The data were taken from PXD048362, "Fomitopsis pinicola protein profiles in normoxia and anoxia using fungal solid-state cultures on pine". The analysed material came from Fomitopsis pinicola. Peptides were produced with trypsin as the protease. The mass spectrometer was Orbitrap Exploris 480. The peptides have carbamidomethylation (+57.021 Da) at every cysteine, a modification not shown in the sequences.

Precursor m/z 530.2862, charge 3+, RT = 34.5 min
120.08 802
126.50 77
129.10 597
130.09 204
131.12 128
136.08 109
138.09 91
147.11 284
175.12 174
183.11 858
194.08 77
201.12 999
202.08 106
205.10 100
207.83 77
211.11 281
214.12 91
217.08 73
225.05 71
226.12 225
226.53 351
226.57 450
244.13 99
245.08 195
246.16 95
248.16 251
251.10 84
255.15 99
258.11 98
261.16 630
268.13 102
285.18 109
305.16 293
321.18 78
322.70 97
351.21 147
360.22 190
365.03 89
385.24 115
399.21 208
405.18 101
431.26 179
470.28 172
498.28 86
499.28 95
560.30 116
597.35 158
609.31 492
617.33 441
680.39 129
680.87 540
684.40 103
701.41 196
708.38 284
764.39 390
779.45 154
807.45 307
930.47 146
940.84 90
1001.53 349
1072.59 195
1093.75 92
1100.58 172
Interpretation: EVGANRVVFGEAVNK (prob. 0.99)
Modified residues: none
Calculated monoisotopic mass: 1587.8369 Da
Precursor mass error: -0.1 ppm
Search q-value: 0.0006
From protein: Transketolase-like pyrimidine-binding domain-containing protein (FOMPIDRAFT_1155393, S8G5V1)
Order not fixed by the main ion series: E1-V2, G3-V8
Matched peaks:
y1+	147.11
y2+	261.16
y3+	360.22
y4+	431.26
y5+	560.30
y6+	617.33
y7+	764.39
y13++	680.87
y1-H2O+	129.10
y1-NH3+	130.09
y2-NH3+	244.13
b2-H2O+	211.11
b3-H2O+	268.13
b6-H2O+	609.31
b6-H2O++	305.16
b7-H2O+	708.38
b8-H2O+	807.45
a2+	201.12
int(VN)	214.12
int(GEA)	258.11
int(GANR)	399.21
int(FGEA)	405.18
F immonium	120.08